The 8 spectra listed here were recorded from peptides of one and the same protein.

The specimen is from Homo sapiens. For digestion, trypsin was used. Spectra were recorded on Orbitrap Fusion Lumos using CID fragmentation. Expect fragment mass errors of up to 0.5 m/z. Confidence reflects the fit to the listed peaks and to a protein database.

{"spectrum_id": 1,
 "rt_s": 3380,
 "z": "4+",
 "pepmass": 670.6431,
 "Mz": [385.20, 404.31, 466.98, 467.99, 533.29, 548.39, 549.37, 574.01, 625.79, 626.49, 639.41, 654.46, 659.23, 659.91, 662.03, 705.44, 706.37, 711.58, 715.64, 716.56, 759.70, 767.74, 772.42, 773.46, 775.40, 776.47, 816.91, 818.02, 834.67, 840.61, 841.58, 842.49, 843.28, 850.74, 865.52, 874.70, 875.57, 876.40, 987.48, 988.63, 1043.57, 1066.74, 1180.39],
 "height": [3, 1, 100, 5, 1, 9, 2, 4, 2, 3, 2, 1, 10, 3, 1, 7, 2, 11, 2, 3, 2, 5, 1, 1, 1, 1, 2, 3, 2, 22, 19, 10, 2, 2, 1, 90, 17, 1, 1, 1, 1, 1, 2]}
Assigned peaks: 466.98 is y5++, 548.39 is y2, 549.37 is y2 isotope, 574.01 is y7++, 625.79 is b6++, 659.23 is y12+++, 705.44 is b4, 706.37 is b4 isotope, 711.58 is b14+++, 716.56 is y14+++, 759.70 is y15+++, 767.74 is b9++, 874.70 is b11++
Top hit: (tmtpro)-VEGDLK(tmtpro)GPEVDIRDPK(tmtpro)
Probability correct: 0.99

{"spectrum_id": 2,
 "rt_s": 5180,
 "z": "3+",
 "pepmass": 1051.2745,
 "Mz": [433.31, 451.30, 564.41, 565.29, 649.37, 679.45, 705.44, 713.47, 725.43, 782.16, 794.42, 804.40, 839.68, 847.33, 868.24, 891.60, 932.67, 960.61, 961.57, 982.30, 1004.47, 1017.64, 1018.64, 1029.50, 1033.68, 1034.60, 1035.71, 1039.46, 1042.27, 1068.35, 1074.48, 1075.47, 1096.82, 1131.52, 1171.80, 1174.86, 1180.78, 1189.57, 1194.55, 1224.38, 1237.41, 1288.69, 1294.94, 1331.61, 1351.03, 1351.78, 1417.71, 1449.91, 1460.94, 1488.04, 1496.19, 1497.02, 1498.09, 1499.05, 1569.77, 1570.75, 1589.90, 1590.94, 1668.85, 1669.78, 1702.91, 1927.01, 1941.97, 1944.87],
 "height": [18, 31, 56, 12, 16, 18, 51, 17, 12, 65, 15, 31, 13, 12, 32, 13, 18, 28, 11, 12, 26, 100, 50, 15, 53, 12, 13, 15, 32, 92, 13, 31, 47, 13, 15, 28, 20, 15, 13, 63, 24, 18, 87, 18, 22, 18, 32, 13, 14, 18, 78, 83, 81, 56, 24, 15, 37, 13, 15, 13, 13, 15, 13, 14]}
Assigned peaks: 433.31 is y1-H2O, 451.30 is y1, 564.41 is y2, 565.29 is y2 isotope, 679.45 is y3, 705.44 is b4, 725.43 is y8++, 782.16 is y9++, 804.40 is b5, 839.68 is y10++, 868.24 is y11++, 891.60 is b6, 932.67 is y12++, 960.61 is y6, 961.57 is y6 isotope, 982.30 is y13++, 1004.47 is b7, 1017.64 is y7, 1018.64 is y7 isotope, 1039.46 is y14++, 1068.35 is b15++, 1074.48 is y15++, 1075.47 is b8, 1096.82 is b16++, 1131.52 is y16++, 1171.80 is b18-H2O++, 1174.86 is y17++, 1180.78 is b18++, 1189.57 is b9, 1224.38 is y18++, 1237.41 is b19++, 1288.69 is b10, 1294.94 is b20++, 1331.61 is y20++, 1417.71 is b11, 1449.91 is y8, 1589.90 is b13, 1590.94 is b13 isotope, 1702.91 is b14
Top hit: (tmtpro)-GEVDVSLANVEGDLK(tmtpro)GPALDIK(tmtpro)
Probability correct: 0.99

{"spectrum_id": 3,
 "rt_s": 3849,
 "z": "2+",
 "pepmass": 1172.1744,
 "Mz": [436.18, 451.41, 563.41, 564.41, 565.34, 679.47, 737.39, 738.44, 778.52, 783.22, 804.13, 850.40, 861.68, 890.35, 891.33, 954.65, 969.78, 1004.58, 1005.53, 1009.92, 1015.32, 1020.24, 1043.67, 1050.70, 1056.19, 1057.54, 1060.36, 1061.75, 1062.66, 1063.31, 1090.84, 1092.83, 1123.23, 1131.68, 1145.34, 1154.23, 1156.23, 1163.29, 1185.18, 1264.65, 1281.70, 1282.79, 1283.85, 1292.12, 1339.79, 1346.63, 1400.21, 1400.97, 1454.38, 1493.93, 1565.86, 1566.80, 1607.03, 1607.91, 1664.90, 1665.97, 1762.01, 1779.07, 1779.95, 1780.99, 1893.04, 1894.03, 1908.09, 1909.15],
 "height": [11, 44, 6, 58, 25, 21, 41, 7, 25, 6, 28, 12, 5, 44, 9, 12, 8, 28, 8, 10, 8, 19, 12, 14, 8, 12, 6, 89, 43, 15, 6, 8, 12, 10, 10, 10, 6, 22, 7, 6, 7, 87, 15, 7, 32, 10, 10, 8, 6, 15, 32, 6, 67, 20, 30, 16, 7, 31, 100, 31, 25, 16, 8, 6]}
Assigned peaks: 436.18 is b1, 451.41 is y1, 564.41 is y2, 565.34 is b2, 679.47 is y3, 737.39 is b4, 738.44 is b4 isotope, 778.52 is y4, 804.13 is y9++, 850.40 is b5, 861.68 is y10++, 890.35 is y11++ or b11++, 954.65 is y12++, 1004.58 is y6, 1005.53 is y6 isotope, 1043.67 is y7-H2O, 1061.75 is y7, 1062.66 is y7 isotope, 1163.29 is prec-H2O++, 1264.65 is b6-H2O, 1282.79 is b6, 1283.85 is b6 isotope, 1339.79 is b7, 1493.93 is y8, 1565.86 is b9, 1566.80 is b9 isotope, 1607.03 is y9, 1607.91 is y9 isotope, 1664.90 is b10, 1665.97 is b10 isotope, 1779.07 is y11, 1779.95 is b11, 1780.99 is b11 isotope, 1893.04 is b12, 1894.03 is b12 isotope, 1908.09 is y12, 1909.15 is y12 isotope
Top hit: (tmtpro)-MEGDLK(tmtpro)GPEVDIK(tmtpro)
Probability correct: 0.99

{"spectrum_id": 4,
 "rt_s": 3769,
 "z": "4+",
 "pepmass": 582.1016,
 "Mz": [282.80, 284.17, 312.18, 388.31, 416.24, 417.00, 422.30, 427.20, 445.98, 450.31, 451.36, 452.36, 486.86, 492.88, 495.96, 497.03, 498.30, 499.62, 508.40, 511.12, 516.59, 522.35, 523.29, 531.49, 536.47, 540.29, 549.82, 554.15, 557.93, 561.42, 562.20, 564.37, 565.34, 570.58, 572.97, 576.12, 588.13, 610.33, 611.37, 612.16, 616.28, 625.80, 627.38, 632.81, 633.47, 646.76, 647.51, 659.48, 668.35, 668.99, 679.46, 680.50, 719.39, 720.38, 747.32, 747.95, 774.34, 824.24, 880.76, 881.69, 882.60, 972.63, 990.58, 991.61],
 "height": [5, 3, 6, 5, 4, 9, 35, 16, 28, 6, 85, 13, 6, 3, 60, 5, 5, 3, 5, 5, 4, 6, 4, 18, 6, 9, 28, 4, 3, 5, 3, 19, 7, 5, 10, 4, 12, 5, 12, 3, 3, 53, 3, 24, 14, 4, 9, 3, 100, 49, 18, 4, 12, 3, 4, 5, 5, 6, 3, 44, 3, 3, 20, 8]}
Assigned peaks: 451.36 is y1, 452.36 is y1 isotope, 495.96 is y6++, 531.49 is y7++, 564.37 is y2, 565.34 is y2 isotope, 632.81 is b6++, 668.35 is b7++, 679.46 is y3, 680.50 is y3 isotope, 719.39 is b4, 720.38 is b4 isotope, 881.69 is b11++, 990.58 is y6, 991.61 is y6 isotope
Top hit: (tmtpro)-VEGEIK(tmtpro)APDVDIK(tmtpro)
Probability correct: 0.99

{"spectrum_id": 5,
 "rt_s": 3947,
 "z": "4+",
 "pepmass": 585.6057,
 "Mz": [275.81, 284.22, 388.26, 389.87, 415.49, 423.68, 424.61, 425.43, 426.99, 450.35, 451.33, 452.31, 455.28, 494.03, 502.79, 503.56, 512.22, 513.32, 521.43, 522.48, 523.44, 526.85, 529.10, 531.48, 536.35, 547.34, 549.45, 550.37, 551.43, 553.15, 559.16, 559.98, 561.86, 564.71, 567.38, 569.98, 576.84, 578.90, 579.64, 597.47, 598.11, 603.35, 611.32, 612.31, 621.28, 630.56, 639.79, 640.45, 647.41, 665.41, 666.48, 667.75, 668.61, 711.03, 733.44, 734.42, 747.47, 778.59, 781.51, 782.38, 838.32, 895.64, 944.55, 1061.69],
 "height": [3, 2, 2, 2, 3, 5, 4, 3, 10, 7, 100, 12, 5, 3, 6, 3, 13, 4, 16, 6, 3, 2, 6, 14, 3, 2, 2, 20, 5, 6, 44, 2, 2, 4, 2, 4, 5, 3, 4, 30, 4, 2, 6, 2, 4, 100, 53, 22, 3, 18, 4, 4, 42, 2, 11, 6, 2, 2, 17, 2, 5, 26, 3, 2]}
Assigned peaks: 451.33 is y1, 452.31 is y1 isotope, 502.79 is y6++, 531.48 is y7++, 547.34 is b2, 550.37 is y2, 551.43 is y2 isotope, 639.79 is b6++, 647.41 is y3-H2O, 665.41 is y3, 666.48 is y3 isotope, 668.61 is b7++, 733.44 is b4, 734.42 is b4 isotope, 747.47 is y8++, 778.59 is y4, 781.51 is b9++, 895.64 is b11++, 1061.69 is y7
Top hit: (tmtpro)-LEGELK(tmtpro)GPELDVK(tmtpro)
Probability correct: 0.99

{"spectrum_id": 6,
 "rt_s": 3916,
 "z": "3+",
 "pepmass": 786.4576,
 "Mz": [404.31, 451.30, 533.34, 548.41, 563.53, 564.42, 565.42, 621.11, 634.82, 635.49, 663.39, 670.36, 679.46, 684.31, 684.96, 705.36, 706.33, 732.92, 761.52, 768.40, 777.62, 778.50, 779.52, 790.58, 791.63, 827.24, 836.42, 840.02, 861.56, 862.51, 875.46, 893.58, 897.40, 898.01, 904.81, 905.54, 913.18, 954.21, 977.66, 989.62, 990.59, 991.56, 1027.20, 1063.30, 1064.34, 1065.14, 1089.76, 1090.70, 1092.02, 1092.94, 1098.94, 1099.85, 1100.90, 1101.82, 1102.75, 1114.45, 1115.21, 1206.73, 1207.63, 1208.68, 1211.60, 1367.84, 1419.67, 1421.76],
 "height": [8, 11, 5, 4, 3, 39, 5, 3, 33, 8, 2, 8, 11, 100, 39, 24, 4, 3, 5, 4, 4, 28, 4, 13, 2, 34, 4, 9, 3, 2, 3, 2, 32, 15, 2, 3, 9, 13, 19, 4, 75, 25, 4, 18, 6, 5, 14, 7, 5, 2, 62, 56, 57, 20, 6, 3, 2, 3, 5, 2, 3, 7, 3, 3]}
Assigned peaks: 404.31 is b1, 451.30 is y1, 533.34 is b2, 564.42 is y2, 565.42 is y2 isotope, 634.82 is b6++, 679.46 is y3, 684.31 is b7++, 705.36 is b4, 706.33 is b4 isotope, 732.92 is b8++, 778.50 is y4, 779.52 is y4 isotope, 790.58 is b9++, 827.24 is y9++, 836.42 is b5, 840.02 is b10++, 893.58 is y5, 897.40 is b11++, 913.18 is y11++, 954.21 is b12++, 977.66 is y12++, 990.59 is y6, 991.56 is y6 isotope, 1089.76 is y7, 1090.70 is y7 isotope, 1367.84 is b7
Top hit: (tmtpro)-VEGDMK(tmtpro)VPDVDIK(tmtpro)
Probability correct: 0.99

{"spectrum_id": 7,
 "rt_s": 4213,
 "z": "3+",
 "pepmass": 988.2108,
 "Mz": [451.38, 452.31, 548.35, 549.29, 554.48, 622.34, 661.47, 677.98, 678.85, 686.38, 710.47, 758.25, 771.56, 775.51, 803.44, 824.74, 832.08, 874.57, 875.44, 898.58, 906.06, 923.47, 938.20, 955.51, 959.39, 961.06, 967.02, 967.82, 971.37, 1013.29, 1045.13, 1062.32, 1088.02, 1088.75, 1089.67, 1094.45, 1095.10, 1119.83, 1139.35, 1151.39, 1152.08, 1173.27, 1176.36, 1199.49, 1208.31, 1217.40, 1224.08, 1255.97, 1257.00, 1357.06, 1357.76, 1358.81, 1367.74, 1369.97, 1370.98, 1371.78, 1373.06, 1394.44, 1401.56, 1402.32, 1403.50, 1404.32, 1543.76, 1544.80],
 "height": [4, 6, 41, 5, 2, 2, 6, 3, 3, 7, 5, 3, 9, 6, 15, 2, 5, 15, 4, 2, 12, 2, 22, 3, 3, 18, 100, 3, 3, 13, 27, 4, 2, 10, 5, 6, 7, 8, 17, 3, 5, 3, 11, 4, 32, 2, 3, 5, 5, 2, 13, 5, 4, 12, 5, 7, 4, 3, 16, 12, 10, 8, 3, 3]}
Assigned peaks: 451.38 is y1, 452.31 is b1, 548.35 is y2, 549.29 is y2 isotope, 661.47 is y3, 686.38 is b3, 710.47 is b7++, 775.51 is y4, 803.44 is b9++, 874.57 is y5, 875.44 is y5 isotope, 938.20 is b12++, 1045.13 is b14++, 1062.32 is y14++, 1088.75 is y7, 1089.67 is y7 isotope, 1139.35 is y16++, 1208.31 is b17++, 1357.76 is y10, 1358.81 is y10 isotope, 1543.76 is y12, 1544.80 is y12 isotope
Top hit: (tmtpro)-FSM(ox)PGFK(tmtpro)GEGPDVDVNLPK(tmtpro)
Probability correct: 0.99

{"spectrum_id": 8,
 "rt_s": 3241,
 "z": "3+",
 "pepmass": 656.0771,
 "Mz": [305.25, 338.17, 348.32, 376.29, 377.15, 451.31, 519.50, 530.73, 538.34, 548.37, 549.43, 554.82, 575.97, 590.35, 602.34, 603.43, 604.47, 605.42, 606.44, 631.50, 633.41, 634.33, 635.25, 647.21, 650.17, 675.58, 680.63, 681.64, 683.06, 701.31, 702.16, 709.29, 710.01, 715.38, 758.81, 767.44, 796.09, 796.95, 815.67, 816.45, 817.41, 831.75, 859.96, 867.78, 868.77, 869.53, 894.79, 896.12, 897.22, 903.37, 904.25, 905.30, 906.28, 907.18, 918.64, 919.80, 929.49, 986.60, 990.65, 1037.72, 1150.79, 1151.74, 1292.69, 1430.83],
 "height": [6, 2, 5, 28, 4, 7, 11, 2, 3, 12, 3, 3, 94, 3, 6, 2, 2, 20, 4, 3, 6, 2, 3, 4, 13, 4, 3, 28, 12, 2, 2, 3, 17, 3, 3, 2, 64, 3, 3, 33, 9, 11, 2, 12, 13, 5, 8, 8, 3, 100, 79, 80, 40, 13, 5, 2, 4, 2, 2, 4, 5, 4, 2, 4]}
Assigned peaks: 348.32 is a1, 376.29 is b1, 377.15 is b1 isotope, 451.31 is y1, 519.50 is y4++, 548.37 is y2, 549.43 is y2 isotope, 575.97 is y5++, 602.34 is b3, 603.43 is b3 isotope, 605.42 is y3, 606.44 is y3 isotope, 633.41 is y6++, 650.17 is prec-H2O+++, 681.64 is b7++, 683.06 is y7++, 710.01 is b8++, 796.09 is y9++, 816.45 is b5, 817.41 is b5 isotope, 929.49 is b6, 1037.72 is y4, 1150.79 is y5, 1151.74 is y5 isotope
Top hit: (tmtpro)-APEVDIK(tmtpro)GPK(tmtpro)
Probability correct: 0.99

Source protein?
Neuroblast differentiation-associated protein AHNAK (AHNAK, Q09666).